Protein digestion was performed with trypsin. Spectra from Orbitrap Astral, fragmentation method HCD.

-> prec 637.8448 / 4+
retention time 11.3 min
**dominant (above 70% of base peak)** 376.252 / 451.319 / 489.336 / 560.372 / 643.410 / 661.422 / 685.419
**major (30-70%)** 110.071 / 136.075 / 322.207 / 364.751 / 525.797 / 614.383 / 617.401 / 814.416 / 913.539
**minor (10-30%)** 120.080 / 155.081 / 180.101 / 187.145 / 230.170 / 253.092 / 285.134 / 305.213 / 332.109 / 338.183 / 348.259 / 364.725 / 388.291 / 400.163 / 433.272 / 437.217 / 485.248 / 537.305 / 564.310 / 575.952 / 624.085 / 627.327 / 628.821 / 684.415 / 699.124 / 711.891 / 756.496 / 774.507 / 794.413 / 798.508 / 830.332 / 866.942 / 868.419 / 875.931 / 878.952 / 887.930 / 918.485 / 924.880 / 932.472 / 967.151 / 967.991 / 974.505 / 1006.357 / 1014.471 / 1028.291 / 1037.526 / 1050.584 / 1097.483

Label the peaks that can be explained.
451.32 (y1); 614.38 (y2); 685.42 (y3); 798.51 (y4); 913.54 (y5); 1050.58 (y6); 525.80 (y6(2+)); 814.42 (y11(2+)); 887.93 (y12(2+)); 376.25 (b1); 489.34 (b2); 560.37 (b3); 661.42 (b4); 774.51 (b5); 875.93 (b13(2+)); 932.47 (b14(2+)); 967.99 (b15(2+)); 643.41 (b4-H2O); 756.50 (b5-H2O); 866.94 (b13-H2O(2+)); 348.26 (a1); 253.09 (internal-HD); 285.13 (internal-FH); 332.11 (internal-SDE); 400.16 (internal-FHD); 437.22 (internal-HDIA); 110.07 (Imm-H); 120.08 (Imm-F); 136.08 (Imm-Y); 305.21 (intact tag)

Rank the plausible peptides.
[TMTpro]-AIATLM[Oxidation]SDEVFHDIAYK[TMTpro] (prob. 0.99)